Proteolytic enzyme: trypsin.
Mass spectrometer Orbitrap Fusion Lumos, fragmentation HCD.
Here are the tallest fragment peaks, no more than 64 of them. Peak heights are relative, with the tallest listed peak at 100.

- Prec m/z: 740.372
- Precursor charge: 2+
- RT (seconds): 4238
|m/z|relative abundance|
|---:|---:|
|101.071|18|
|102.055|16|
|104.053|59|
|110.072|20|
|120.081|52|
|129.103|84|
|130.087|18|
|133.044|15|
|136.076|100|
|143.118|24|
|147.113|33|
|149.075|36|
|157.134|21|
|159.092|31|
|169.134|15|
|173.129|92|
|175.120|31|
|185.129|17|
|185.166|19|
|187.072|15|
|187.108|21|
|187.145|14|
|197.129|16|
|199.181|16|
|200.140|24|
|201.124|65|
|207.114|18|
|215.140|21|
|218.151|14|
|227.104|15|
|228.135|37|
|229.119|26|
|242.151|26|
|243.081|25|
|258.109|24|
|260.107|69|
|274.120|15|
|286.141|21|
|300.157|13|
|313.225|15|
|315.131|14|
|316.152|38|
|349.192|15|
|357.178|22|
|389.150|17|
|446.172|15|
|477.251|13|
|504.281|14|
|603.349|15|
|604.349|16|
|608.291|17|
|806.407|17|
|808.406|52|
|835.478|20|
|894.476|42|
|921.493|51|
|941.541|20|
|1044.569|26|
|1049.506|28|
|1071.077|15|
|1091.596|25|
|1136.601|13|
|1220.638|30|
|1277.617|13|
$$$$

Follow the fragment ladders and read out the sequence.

Charge 2+ and m/z 740.372 put the neutral mass of the precursor at 1478.729 Da.

The y ions, taken from the C-terminus, build up from water plus a proton (19.018):
y1 147.113: +128.095 = K
y2 218.151: +71.038 = A
y3 349.192: +131.041 = M
y4 477.251: +128.059 = Q
y5 608.291: +131.040 = M
y7 808.406: +200.115 = a gap that could be L/I + S, or T + V
y8 921.493: +113.087 = L/I
y10 1091.596: +170.103 = a gap that could be A + V, or G + L/I
y11 1220.638: +129.042 = E
From the last y ion up to MH+: 259.10 = a gap that could be C(+57.02) + V, or M + Q

b ladder as read from the N-terminus, with a proton (1.007) as the base:
b2 260.107: +259.100 = a gap that could be C(+57.02) + V, or M + Q
b3 389.150: +129.043 = E
b4 446.172: +57.022 = G

Between the cleavages of b 446.172 and y 921.493, by the precursor mass: 113.08 = L/I

Putting the steps together: [gap 259.100]EGLL[gap 200.115]MQMAK. This is not a full sequence. Mass does not tell L from I, so L stands for either.

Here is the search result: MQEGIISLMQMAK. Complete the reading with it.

MQ weighs 259.099, for the gap of 259.100.
SL weighs 200.116, for the gap of 200.115.
The peptide's calculated mass is 1478.730 Da.

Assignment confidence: 99%
Peak annotations: 129.103 -> y1-H2O, 260.107 -> b2, 201.124 -> y2-NH3, 104.053 -> imm(M), 808.406 -> y7, 921.493 -> y8, 147.113 -> y1, 1220.638 -> y11, 1091.596 -> y10, 243.081 -> b2-NH3, 200.140 -> y2-H2O, 101.071 -> imm(Q), 130.087 -> y1-NH3, 389.150 -> b3, 608.291 -> y5, 102.055 -> imm(E), 349.192 -> y3, 446.172 -> b4, 315.131 -> internal QEG, 218.151 -> y2, 477.251 -> y4, 300.157 -> internal EGI
Probable second peptide in the scan: TVDLGWSDLGTWK, charge 2, m/z 739.37; its peaks: 316.152 -> b3, 604.349 -> y5, 806.407 -> y7, 1049.506 -> y9, 1277.617 -> y11